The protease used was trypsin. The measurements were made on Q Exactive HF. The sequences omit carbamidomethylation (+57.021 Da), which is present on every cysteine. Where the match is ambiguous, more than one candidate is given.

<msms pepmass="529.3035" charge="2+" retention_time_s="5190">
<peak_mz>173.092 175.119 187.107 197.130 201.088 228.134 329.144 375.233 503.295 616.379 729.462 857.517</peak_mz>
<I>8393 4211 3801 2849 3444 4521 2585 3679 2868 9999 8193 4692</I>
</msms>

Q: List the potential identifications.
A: AEQLLQTVR
Estimated confidence: 99%

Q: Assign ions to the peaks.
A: 175.12 y1 | 375.23 y3 | 503.30 y4 | 616.38 y5 | 729.46 y6 | 857.52 y7 | 201.09 b2 | 329.14 b3 | 173.09 a2